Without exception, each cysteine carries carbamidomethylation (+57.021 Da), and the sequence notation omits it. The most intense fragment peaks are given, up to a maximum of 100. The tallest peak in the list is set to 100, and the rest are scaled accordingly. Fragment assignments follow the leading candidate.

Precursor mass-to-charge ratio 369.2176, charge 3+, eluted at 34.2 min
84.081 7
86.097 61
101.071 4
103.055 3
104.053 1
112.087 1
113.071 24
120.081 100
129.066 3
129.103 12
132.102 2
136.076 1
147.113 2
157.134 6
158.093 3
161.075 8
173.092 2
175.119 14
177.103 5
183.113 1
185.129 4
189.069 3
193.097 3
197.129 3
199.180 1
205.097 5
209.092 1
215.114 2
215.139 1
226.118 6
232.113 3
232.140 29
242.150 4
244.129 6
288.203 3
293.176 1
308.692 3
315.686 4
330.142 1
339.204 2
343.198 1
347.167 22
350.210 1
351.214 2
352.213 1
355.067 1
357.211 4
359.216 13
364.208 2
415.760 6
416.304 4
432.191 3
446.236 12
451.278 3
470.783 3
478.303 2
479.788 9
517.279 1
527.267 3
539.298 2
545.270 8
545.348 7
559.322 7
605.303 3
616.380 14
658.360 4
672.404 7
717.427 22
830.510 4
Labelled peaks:
* 175.119 = y1+ +R
* 288.203 = y2+ +L
* 616.380 = y5+ +AEK
* 308.692 = y5++
* 717.427 = y6+ +T
* 359.216 = y6++
* 830.510 = y7+ +L
* 415.760 = y7++
* 451.278 = y8++ +A
* 479.788 = y9++ +G
* 205.097 = b2+ +FG
* 158.093 = y1-NH3+
* 350.210 = y6-H2O++
* 470.783 = y9-H2O++
* 177.103 = a2+
* 101.071 = GA-CO internal
* 129.066 = GA internal
* 157.134 = AL-CO internal
* 173.092 = TA internal
* 185.129 = AL internal
* 197.129 = LT-H2O internal
* 215.139 = LT internal
* 242.150 = GAL internal
* 343.198 = GALT internal
* 357.211 = ALTA internal
* 84.081 = immonium K-NH3
* 86.097 = immonium L/I
* 112.087 = immonium R-NH3
* 120.081 = immonium F
Candidate peptides: {"FGALTAEKLR": "99%"}
Modified residues: none
Molecular formula: C50H84N14O14
Mass error: +1.6 ppm
Bonds covered: 7 of 9
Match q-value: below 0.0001
Precursor neutral mass: 1104.631 Da

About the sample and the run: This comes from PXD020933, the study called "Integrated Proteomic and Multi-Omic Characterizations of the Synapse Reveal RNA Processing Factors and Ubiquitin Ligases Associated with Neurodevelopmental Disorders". The study's record names Homo sapiens and Mus musculus. The sample: strain: hiPSC-derived induced neurons; material: induced neurons; time: 3 weeks; extract: postsynaptic density fraction. Enzymatic digestion was performed using trypsin. Fragmentation was carried out by HCD, with Q Exactive as the instrument.